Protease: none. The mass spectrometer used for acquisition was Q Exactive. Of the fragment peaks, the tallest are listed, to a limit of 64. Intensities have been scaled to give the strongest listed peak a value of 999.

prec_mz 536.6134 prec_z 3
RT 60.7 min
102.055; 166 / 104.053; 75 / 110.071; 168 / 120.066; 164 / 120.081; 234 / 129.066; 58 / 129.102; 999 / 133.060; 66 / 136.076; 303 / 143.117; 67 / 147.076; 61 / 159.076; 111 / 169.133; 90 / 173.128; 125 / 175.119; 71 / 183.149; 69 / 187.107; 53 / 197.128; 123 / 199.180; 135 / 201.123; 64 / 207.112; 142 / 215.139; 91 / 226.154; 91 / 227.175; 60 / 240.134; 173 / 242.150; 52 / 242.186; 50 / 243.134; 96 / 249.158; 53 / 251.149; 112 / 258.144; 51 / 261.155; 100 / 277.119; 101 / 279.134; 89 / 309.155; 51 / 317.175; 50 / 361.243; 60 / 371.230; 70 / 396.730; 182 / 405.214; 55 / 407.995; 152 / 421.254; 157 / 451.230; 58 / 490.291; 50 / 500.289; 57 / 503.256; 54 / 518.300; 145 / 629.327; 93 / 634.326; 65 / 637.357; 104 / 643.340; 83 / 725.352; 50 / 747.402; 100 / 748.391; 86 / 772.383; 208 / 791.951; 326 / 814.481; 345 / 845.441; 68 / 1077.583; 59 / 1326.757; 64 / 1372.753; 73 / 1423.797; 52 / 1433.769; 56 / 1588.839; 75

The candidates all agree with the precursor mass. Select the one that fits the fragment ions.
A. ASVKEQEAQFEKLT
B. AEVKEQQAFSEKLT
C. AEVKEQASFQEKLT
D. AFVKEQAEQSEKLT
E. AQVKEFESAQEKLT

ASVKEQEAQFEKLT, option A.

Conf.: near certain
Identified fragments: 102.055 = y1-H2O; 120.066 = y1; 120.081 = imm. F; 159.076 = b2; 215.139 = y2-H2O; 240.134 = b3-H2O; 258.144 = b3; 361.243 = y3; 371.230 = EKL internal; 405.214 = FEK internal; 490.291 = y4; 518.300 = FEKL internal; 637.357 = y5; 643.340 = b6; 747.402 = y6-H2O; 748.391 = y6-NH3; 772.383 = b7